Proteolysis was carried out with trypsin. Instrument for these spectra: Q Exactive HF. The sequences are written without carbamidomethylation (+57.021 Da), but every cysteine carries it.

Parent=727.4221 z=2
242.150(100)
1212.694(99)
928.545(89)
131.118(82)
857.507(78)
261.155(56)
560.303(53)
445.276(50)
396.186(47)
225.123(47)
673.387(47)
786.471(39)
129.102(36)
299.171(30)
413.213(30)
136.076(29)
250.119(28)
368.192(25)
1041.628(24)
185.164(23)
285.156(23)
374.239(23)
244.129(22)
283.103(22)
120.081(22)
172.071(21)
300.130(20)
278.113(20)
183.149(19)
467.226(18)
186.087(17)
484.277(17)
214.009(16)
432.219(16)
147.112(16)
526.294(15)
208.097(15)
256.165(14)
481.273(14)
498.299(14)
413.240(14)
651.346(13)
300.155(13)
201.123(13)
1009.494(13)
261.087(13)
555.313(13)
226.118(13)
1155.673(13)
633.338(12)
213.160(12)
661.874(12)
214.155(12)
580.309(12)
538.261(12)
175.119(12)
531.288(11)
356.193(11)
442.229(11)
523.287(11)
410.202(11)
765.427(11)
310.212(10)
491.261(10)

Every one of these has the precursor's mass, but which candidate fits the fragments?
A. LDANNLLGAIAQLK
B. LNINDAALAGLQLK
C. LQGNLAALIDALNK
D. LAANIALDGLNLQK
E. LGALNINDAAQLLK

Answer: C

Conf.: very strong
Annotation:
147.11 y1
261.16 y2
374.24 y3
445.28 y4
560.30 y5
673.39 y6
786.47 y7
857.51 y8
928.55 y9
1041.63 y10
1155.67 y11
1212.69 y12
242.15 b2
299.17 b3
413.21 b4
526.29 b5
129.10 y1-18
244.13 y2-17
661.87 y13-18^2+
225.12 b2-17
396.19 b4-17
580.31 b6-17
651.35 b7-17
214.16 a2
498.30 a5
172.07 int GN
186.09 int QG
256.17 int LAA
285.16 int GNL
300.13 int QGN
300.16 int IDA
356.19 int GNLA
413.24 int ALID